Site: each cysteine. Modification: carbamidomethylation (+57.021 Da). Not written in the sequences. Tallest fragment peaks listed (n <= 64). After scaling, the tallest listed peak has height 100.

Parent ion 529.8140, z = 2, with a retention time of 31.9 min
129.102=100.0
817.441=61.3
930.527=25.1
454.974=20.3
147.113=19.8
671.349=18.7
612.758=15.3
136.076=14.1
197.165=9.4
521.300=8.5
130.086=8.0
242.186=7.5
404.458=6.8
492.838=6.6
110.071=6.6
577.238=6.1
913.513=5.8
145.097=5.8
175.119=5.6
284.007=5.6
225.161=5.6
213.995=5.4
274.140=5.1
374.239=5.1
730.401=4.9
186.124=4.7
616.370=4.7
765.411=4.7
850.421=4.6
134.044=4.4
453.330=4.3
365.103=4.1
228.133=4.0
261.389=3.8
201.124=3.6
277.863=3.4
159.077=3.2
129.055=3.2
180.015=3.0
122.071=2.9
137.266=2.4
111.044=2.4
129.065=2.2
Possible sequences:
  KISNLENLK (prob. 0.99)
Mods: none
Calculated monoisotopic mass: 1057.6132 Da
Mass error: +0.3 ppm
Cleavages seen: 6 of 8
Protein: Leucine-rich repeat-containing protein 49 (LRRC49, Q8IUZ0)
Taxon: Homo sapiens
Measured neutral mass: 1057.613 Da
Annotation: 129.10 = y1-H2O, 130.09 = y1-NH3, 147.11 = y1, 225.16 = b2-NH3, 242.19 = b2, 374.24 = y3, 521.30 = prec-NH3^2, 616.37 = y5, 730.40 = y6, 817.44 = y7, 930.53 = y8

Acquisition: organism=Homo sapiens. Proteins were digested with trypsin. The fragmentation method was HCD.